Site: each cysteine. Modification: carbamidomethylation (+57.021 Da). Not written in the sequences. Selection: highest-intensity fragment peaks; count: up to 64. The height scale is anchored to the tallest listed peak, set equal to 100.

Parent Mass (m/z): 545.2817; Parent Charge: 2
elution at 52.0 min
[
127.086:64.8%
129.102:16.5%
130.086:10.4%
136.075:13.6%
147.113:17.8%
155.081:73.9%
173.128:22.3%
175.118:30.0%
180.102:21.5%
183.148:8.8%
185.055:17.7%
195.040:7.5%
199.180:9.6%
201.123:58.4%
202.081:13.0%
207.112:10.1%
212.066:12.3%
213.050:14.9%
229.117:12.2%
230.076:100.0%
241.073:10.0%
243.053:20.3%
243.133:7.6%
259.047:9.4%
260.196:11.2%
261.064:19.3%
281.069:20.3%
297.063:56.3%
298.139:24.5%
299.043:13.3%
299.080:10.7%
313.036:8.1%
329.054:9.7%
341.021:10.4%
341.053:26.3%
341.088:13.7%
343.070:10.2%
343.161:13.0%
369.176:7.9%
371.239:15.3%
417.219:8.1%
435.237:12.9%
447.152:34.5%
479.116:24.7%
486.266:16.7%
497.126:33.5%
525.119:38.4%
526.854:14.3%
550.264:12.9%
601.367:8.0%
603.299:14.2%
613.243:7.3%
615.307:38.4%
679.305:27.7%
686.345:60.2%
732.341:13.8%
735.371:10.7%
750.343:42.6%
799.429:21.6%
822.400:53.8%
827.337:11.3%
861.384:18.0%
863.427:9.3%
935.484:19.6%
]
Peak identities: 127.086 -> a2, 129.102 -> y1-H2O, 130.086 -> y1-NH3, 147.113 -> y1, 155.081 -> b2, 260.196 -> y2, 735.371 -> y6, 822.400 -> y7, 935.484 -> y8
Leading candidate: GPLSCDTVLK
Confidence: secure, 99%
Runners-up: none
Intensity explained: 20%; Bond coverage: 5 of 9; Protein's organism: Homo sapiens; Residues the ladder does not order: G1-P2, C5-V8
Probably mixed in: DLEEWNQR, 2+, precursor 545.25. Ions: 175.118 -> y1, 229.117 -> b2, 417.219 -> y3, 603.299 -> y4, 732.341 -> y5, 861.384 -> y6

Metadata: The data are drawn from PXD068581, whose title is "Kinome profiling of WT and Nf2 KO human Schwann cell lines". Biological source: Homo sapiens. Cell lysates (1 mg protein) enriched on multiplexed kinase inhibitor beads (MIB), eluted, reduced, alkylated, trypsin digested, desalted; nanoLC C18 120-min gradient, Orbitrap data-dependent HCD MS/MS. Experimental condition: strain: hTERT ipn02.3 2lambda Schwann cell line; material: cultured Schwann cells; genotype: NF2 knockout; clone: NF2 knockout clone 3; medium: DMEM with 10% fetal bovine serum; extract: multiplexed kinase inhibitor bead (MIB) enrichment. Peptides were produced with trypsin as the protease. The instrument was Q Exactive HF, and the fragmentation method was HCD.